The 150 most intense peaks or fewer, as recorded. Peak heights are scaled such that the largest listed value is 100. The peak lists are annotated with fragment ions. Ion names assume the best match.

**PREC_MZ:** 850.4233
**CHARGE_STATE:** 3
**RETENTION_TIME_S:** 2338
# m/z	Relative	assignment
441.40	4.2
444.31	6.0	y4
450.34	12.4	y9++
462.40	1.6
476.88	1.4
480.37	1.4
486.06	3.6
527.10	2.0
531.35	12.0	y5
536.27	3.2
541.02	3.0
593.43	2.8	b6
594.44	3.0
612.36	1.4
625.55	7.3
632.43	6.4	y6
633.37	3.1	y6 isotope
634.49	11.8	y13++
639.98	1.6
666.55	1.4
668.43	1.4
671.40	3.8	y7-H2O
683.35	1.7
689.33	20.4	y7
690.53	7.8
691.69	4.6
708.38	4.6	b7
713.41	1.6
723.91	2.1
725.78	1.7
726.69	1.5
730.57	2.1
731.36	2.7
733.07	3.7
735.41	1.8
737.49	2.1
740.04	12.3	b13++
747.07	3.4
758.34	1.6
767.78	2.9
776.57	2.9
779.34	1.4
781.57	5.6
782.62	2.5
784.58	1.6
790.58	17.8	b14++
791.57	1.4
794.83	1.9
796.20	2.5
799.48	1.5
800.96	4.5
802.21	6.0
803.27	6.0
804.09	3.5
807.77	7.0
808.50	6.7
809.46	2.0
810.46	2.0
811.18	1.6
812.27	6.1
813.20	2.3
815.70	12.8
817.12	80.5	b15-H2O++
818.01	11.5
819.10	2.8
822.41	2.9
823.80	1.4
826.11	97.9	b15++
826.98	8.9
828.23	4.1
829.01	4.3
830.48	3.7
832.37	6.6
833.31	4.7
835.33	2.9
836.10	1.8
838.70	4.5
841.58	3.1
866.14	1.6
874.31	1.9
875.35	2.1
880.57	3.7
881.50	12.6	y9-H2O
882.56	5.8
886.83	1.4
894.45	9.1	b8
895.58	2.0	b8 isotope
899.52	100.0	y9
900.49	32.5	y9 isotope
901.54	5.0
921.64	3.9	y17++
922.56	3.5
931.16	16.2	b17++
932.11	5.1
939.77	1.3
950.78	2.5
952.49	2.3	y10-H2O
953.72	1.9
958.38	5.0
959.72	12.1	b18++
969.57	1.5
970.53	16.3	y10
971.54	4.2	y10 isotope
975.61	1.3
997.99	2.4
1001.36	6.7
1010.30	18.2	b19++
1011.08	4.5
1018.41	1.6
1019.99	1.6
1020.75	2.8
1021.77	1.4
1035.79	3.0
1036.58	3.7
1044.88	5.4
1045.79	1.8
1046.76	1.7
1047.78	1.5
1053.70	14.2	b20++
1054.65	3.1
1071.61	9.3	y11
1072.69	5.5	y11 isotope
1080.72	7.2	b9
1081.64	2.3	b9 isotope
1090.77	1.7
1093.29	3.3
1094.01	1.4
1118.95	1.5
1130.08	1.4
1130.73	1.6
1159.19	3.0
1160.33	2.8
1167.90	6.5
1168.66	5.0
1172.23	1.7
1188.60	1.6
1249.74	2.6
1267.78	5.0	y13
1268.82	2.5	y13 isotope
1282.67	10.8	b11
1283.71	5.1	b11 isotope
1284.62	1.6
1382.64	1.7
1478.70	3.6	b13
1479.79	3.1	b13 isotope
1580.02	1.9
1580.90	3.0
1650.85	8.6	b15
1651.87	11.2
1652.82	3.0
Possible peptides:
#1 HVGSVLDWWSDPVTAPLGTSPDGR, firm
PTMs: none
Elemental formula: C114H169N31O36
Calculated mass: 2548.2347 Da
Mass error: +5.3 ppm
Explained intensity: 62%
Cleavages seen: 12 of 23
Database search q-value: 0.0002
Protein match: Phthiocerol dimycocerosate exporter MmpL7 (mmpL7, P9WJU7)
Species: Mycobacterium tuberculosis
Neutral mass: 2548.248 Da
Residues the ladder does not order: H1-L6, S10-D11, P12-V13, P16-L17, P21-R24

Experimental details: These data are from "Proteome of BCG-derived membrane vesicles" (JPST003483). The origin of the sample is Mycobacterium tuberculosis variant bovis BCG. Sample details: strain: BCG; material: membrane vesicles; extract: SDS-PAGE in-gel tryptic digest. Enzyme: trypsin. Mass spectrometer: LTQ Orbitrap Velos Pro. Fragments were measured at unit resolution, so match them within 0.5 m/z.